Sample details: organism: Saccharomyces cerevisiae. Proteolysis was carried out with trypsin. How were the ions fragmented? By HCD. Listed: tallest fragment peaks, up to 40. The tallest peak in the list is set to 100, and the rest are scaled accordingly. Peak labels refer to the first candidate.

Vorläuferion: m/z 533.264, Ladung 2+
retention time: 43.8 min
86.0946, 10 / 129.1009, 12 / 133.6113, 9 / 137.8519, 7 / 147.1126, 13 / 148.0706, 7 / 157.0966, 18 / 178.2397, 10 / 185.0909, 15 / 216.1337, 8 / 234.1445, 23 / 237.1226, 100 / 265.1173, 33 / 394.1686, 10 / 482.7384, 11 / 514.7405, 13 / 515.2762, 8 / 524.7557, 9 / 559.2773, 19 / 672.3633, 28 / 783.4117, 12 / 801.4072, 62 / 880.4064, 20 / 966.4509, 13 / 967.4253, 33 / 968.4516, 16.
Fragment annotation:
ion	m/z
y1	147.11
y5	559.28
y6	672.36
y7	801.41
y8++	482.74
b2	265.12
y1-H2O	129.10
a2	237.12
precursor-NH3++	524.76
immonium L/I	86.09
Possible sequences:
1. TYEISHSTK | high, 98%
PTMs: none
Formula: C46H72N12O17
Monoisotopic mass: 1064.5138 Da
Matched intensity: 57%
Bond coverage: 5 of 8
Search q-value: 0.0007
Neutral mass: 1064.513 Da